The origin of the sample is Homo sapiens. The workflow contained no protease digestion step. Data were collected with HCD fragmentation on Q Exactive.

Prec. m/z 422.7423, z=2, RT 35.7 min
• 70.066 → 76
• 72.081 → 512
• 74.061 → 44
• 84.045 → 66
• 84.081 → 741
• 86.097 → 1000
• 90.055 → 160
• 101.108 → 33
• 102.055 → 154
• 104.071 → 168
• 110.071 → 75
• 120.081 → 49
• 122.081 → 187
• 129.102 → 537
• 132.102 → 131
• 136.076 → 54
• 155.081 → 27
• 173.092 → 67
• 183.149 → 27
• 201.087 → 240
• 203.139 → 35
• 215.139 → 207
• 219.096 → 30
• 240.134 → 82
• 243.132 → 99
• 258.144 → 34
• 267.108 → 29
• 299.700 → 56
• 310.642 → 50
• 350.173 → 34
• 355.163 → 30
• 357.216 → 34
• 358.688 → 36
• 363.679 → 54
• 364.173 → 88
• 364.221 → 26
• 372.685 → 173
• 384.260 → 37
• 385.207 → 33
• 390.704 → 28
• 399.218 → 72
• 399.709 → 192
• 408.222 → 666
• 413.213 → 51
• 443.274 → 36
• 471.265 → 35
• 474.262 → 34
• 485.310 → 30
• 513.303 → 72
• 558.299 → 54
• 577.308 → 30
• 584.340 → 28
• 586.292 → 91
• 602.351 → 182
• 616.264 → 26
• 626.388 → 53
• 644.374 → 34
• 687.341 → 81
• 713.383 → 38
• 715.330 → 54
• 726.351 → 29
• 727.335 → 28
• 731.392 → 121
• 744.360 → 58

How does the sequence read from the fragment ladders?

Precursor m/z 422.7423 at 2+ works out to 843.470 Da neutral mass.

y series, C-terminal end first, starting from the mass of water plus a proton (19.018):
y1 90.055: +71.037 = A
y2 219.096: +129.041 = E
y 474.262: +255.166 = a gap that fits R + V (order open)
y 602.351: +128.089 = K
y 731.392: +129.041 = E
From the end of the y ladder to the whole peptide (MH+): 113.09 = L/I

b series, N-terminal end first, starting from the mass of a proton (1.007):
b2 243.132: +242.125 = a gap that fits E + L/I, or K + N (order open)
b 626.388: +383.256 = an unresolved gap
Difference between MH+ less water and the last b ion: 200.08 = a gap that fits A + E, or C + P (order open)

Combined: LEK<gap 255.166>EA. These steps give only the mass of each gap. Mass does not tell L from I, so L stands for either.

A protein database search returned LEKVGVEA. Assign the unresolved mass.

255.166 = VGV (calculated 255.158)
The whole peptide comes to 843.470 Da, against 843.470 measured.

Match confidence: confident, 99%
What each peak is:
* 72.081 = immonium V
* 84.045 = immonium E-H2O
* 84.081 = immonium K-NH3
* 86.097 = immonium L/I
* 90.055 = y1
* 101.108 = immonium K
* 102.055 = immonium E
* 201.087 = y2-H2O
* 215.139 = a2
* 219.096 = y2
* 243.132 = b2
* 357.216 = internal EKV
* 384.260 = internal KVGV
* 385.207 = internal VGVE
* 474.262 = y5
* 584.340 = y6-H2O
* 602.351 = y6
* 626.388 = b6
* 713.383 = y7-H2O
* 731.392 = y7